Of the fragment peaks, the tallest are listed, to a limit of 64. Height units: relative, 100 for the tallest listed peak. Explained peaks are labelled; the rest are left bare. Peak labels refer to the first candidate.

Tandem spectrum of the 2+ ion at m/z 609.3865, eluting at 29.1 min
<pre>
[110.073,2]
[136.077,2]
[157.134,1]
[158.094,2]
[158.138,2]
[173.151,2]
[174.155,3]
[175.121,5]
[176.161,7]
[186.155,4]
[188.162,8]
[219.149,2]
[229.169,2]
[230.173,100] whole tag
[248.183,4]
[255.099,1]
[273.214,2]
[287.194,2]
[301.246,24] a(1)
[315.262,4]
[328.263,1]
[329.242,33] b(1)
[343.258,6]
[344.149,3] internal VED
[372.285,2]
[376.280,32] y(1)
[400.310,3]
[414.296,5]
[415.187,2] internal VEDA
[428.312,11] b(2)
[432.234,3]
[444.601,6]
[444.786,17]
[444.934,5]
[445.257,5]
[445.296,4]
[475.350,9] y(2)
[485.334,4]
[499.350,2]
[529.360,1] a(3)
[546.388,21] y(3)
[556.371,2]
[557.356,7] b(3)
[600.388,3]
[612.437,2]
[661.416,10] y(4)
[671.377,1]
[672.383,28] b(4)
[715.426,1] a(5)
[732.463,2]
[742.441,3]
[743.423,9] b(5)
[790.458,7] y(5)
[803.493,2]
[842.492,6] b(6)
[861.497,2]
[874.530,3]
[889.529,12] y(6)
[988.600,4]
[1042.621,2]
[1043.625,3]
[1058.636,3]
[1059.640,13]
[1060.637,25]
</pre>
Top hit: (+229.16)-VVEDAVK(+229.16)
Estimated confidence: 0.99
Close rivals: none in contention
PTMs: a TMT 6/10/11-plex tag on the N-terminus and a TMT 6/10/11-plex tag on K7
Formula: C49[13C]8H98N10[15N]2O16
Precursor error: +12.4 ppm
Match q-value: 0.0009
Precursor neutral mass: 1216.758 Da
Residues the ladder does not order: none

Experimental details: A single TMT-labelled proteomics run of an Erwinia sample, apparently testing acquisition settings (Top10 HCD, isolation width 2, stepped collision energy 45, 60 min gradient). The digesting enzyme was trypsin. Ions fragmented via HCD.